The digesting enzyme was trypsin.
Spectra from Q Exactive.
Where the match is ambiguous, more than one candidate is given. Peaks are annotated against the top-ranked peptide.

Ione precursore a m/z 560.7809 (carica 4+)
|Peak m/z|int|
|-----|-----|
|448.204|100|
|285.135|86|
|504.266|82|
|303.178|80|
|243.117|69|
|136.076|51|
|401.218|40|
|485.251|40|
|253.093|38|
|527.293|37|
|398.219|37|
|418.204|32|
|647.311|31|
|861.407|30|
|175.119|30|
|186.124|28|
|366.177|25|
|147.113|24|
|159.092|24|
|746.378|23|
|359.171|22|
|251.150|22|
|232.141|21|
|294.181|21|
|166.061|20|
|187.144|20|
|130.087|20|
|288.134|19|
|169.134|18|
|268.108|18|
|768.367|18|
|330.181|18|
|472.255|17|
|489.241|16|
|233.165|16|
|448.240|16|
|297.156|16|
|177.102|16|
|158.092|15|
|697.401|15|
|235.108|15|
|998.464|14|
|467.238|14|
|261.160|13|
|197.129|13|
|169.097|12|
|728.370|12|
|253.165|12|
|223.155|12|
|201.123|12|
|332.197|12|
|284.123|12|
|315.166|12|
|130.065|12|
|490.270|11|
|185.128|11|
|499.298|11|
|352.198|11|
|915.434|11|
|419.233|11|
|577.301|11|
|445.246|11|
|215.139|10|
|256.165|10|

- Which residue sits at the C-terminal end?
  R, that is, arginine.

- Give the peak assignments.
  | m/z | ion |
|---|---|
| 175.119 | y1 +R |
| 232.141 | y2 +G |
| 303.178 | y3 +A |
| 418.204 | y4 +D |
| 489.241 | y5 +A |
| 647.311 | y7 +GT |
| 746.378 | y8 +V |
| 861.407 | y9 +D |
| 998.464 | y10 +H |
| 285.135 | b2 +FH |
| 398.219 | b3 +I |
| 485.251 | b4 +S |
| 768.367 | b7 +PEG |
| 915.434 | b8 +F |
| 158.092 | y1-NH3 |
| 728.370 | y8-H2O |
| 467.238 | b4-H2O |
| 284.123 | int PEG |
| 352.198 | int TIH |
| 366.177 | int IHD |

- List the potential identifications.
  FHISPEGFLTIHDVGTADAGR
Posterior probability: 99%

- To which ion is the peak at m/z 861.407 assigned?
  m/z 861.407 is y9: the last 9 residues (DVGTADAGR), charge 1+.

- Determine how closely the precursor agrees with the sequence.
  By calculation the m/z is 560.7828, which means an error of -3.4 ppm.

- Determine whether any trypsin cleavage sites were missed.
  No site was missed.